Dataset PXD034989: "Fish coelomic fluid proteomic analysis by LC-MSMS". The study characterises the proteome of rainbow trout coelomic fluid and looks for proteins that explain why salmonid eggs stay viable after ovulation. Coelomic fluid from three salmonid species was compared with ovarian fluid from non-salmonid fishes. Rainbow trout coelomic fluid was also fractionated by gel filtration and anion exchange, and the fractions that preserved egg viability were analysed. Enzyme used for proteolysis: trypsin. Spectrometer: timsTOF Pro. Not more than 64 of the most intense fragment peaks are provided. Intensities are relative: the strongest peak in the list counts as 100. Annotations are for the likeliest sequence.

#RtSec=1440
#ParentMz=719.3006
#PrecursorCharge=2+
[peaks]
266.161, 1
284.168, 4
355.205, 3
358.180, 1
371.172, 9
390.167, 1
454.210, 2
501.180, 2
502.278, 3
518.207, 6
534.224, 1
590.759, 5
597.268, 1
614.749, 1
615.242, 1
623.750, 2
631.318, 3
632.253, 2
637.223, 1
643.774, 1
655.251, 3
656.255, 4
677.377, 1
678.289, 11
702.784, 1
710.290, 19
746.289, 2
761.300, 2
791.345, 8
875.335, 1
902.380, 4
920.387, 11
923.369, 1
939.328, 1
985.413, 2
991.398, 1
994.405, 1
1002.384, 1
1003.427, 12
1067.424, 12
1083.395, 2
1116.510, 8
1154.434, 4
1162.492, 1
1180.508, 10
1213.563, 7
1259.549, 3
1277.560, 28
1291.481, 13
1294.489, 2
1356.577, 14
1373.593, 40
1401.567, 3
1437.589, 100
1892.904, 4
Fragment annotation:
mz,ion
284.168,y2
355.205,y3
502.278,y4
631.318,y5
791.345,y6
920.387,y7
1067.424,y8
534.224,y8++
1180.508,y9
590.759,y9++
1277.560,y10
371.172,b3
518.207,b4
1083.395,b8
1154.434,b9
1291.481,b10
266.161,y2-H2O
902.380,y7-H2O
1003.427,y8-CH4SO
1116.510,y9-CH4SO
1162.492,y9-H2O
1213.563,y10-CH4SO
1259.549,y10-H2O
454.210,b4-CH4SO
710.290,prec-H2O++
1437.589,prec
358.180,internal PLM[Oxidation]
390.167,internal LM[Oxidation]E
Candidates:
1. C[Carbamidomethyl]PLM[Oxidation]EC[Carbamidomethyl]EFAHK | near certain
Modifications: carbamidomethylation on C1, oxidation on M4 and carbamidomethylation on C6
Formula: C60H92N16O19S3
Theoretical neutral mass: 1436.5887 Da
Bonds covered: 10 of 10
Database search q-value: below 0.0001
Protein match: Antihemorrhagic factor cHLP-B-like (fetub, A0A8C9YDK9)
Protein positions: 223-233